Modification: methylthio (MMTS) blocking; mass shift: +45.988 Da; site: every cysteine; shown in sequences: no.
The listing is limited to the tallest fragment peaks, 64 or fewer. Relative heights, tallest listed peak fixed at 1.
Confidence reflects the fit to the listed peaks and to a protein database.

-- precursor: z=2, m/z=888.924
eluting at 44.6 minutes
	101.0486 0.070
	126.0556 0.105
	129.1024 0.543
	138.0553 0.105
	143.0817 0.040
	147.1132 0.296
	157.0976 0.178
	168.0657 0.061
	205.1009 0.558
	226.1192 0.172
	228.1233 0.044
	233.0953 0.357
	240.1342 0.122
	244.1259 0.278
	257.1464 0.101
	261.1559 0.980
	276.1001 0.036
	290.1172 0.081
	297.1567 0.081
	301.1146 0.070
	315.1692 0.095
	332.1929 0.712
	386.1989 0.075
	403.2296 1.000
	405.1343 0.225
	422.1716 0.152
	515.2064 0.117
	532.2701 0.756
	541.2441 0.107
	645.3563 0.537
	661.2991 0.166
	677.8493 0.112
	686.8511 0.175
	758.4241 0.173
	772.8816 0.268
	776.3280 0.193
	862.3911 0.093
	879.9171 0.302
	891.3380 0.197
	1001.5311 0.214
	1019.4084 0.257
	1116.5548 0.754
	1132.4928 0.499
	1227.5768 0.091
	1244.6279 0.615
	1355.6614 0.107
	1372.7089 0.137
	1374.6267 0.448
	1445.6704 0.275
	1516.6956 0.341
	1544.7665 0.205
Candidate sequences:
* TMGDQKDDQILEAANK, secure
Modified residues: none
Chemical formula: C72H121N21O29S
Calculated monoisotopic mass: 1775.8360 Da
Explained intensity: 79%
Order taken from the database: T1-M2, Q5-K6, D8-Q9
Peak identities:
129.1024  y1-H2O
143.0817  internal-AA
147.1132  y1
205.1009  a2
233.0953  b2
244.1259  y2-NH3
261.1559  y2
290.1172  b3
301.1146  internal-GDQ
315.1692  y3-NH3
332.1929  y3
386.1989  y4-NH3
403.2296  y4
532.2701  y5
645.3563  y6
661.2991  b6
677.8493  y12-H2O(2+)
686.8511  y12(2+)
772.8816  y14(2+)
776.3280  b7
879.9171  p-H2O(2+)
1001.5311  y9
1019.4084  b9
1116.5548  y10
1132.4928  b10
1227.5768  b11-H2O
1372.7089  y12
1374.6267  b12
1445.6704  b13
1516.6956  b14
1544.7665  y14

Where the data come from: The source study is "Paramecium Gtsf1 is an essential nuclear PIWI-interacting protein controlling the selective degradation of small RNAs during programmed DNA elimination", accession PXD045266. Species sampled: Paramecium triaurelia. Protein digestion was performed with trypsin. Mass spectrometer used: LTQ Orbitrap Elite.